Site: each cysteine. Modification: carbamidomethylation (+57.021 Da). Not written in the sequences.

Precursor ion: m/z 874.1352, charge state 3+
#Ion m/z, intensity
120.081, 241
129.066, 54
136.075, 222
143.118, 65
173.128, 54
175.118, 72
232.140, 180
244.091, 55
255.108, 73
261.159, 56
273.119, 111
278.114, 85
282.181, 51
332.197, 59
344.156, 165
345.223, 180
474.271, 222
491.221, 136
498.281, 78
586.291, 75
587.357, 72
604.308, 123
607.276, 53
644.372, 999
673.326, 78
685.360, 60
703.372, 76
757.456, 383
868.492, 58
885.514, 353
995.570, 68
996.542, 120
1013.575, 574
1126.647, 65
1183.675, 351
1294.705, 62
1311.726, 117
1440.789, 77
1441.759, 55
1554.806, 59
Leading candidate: GSQAFLVSIYNEQGIQQIGLELGR (fairly high)
Chemical formula: C116H186N32O37
Bonds covered: 19 of 23
Protein's organism: Homo sapiens
Measured neutral mass: 2619.384 Da
Ion assignments:
644.372,y6
1013.575,y9
757.456,y7
885.514,y8
1183.675,y11
120.081,imm F
474.271,y4
136.075,imm Y
345.223,y3
232.140,y2
344.156,b4
491.221,b5
604.308,b6
996.542,y9-NH3
1311.726,y12
273.119,b3
278.114,int. YN
498.281,y9-H2O(2+)
1440.789,y13
703.372,b7
586.291,b6-H2O
255.108,b3-H2O
175.118,y1
587.357,y5
995.570,y9-H2O
1126.647,y10
1294.705,y12-NH3
685.360,b7-H2O
1554.806,y14
332.197,int. AFL
868.492,y8-NH3
261.159,int. FL
244.091,int. NE

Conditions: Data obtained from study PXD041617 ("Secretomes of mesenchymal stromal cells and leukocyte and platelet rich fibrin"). Origin (species): Homo sapiens. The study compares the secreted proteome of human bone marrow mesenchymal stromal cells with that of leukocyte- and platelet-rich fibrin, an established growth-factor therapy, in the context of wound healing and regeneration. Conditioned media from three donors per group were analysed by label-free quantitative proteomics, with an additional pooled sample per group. The proteins had been digested by trypsin. MS/MS on LTQ Orbitrap Elite, fragmentation by HCD.